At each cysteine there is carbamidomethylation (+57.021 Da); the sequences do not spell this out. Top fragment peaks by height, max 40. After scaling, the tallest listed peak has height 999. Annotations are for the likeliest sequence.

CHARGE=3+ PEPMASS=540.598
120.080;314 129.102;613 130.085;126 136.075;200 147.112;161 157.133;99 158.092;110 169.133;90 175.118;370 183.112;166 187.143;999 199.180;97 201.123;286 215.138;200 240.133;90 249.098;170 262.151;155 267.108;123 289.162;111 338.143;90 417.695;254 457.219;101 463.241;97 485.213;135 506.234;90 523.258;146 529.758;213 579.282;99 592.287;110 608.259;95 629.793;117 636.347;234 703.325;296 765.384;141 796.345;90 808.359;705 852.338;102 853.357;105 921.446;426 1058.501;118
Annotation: 120.080 is imm(F), 158.092 is y1-NH3, 175.118 is y1, 183.112 is int LS-H2O, 187.143 is a2, 201.123 is int LS, 215.138 is b2, 249.098 is int EH-H2O, 267.108 is int EH, 338.143 is int AEH, 463.241 is y3, 485.213 is int FAEH, 529.758 is y8(2+), 579.282 is b10(2+), 592.287 is y4, 629.793 is y10(2+), 703.325 is y11(2+), 808.359 is y6, 921.446 is y7, 1058.501 is y8
Likeliest peptide: TIFAEHLSEECKR
Conf.: 0.99
Explained intensity: 62%; Backbone bonds with an ion: 8 of 12; Neutral mass: 1618.772 Da; Residues the ladder does not order: T1-I2, A4-E5, S8-E9, C11-K12

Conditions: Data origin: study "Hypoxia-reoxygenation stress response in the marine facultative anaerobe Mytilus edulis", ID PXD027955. Species of origin: Mytilus edulis. Sample conditions: material: digestive gland mitochondria; extract: phosphoprotein enrichment; treatment: normoxic control. The protease here was trypsin. Measurements were performed with Q Exactive as the instrument.